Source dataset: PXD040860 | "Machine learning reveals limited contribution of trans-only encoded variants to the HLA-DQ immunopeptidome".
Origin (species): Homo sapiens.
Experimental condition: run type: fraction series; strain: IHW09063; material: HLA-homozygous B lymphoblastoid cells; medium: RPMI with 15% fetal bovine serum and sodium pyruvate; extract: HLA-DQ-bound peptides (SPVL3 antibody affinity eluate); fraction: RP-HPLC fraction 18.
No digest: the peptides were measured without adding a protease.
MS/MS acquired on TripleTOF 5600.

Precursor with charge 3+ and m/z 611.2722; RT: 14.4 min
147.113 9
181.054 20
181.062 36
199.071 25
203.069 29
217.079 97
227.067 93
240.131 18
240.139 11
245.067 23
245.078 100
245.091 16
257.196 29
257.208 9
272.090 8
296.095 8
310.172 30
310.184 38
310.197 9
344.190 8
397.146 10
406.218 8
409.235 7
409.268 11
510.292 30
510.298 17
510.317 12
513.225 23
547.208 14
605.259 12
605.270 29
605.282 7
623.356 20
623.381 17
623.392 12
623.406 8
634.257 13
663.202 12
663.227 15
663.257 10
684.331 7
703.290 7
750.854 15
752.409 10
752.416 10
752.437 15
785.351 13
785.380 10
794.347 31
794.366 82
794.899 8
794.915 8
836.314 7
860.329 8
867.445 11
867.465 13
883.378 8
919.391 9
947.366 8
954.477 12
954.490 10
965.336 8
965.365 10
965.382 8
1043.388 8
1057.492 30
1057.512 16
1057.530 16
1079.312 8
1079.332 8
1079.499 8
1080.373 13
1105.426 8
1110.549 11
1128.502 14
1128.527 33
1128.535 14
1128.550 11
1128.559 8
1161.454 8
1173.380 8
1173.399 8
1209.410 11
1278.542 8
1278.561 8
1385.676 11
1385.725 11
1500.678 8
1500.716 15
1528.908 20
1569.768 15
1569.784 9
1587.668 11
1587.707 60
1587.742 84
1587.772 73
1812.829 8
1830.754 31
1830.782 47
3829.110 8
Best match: DESDEKACSDELTVYK
Confidence: 0.99
Modified residues: none
Molecular formula: C75H118N18O33S
Monoisotopic mass: 1830.7829 Da
Error: +6.5 ppm
Share of listed intensity explained: 42%
Bond coverage: 13 of 15
Protein's organism: Homo sapiens
Precursor neutral mass: 1830.795 Da
Order not fixed by the main ion series: D1-E2, E5-K6
Peak identities: y1 +K 147.113 | y2 +Y 310.172 | y3 +V 409.235 | y4 +T 510.292 | y5 +L 623.381 | y6 +E 752.416 | y7 +D 867.445 | y8 +S 954.477 | y9 +C 1057.492 | y10 +A 1128.527 | y12 +EK 1385.676 | y13 +D 1500.678 | y13++ 750.854 | y14 +S 1587.707 | y14++ 794.366 | b2 +DE 245.078 | b9 965.365 | b10 +D 1080.373 | b11 +E 1209.410 | y10-H2O 1110.549 | y12-H2O++ 684.331 | y14-H2O++ 785.351 | b2-H2O 227.067 | b8-H2O 860.329 | b9-H2O 947.366 | b13-H2O++ 703.290 | a2 217.079 | precursor-H2O+++ 605.270 | internal SD 203.069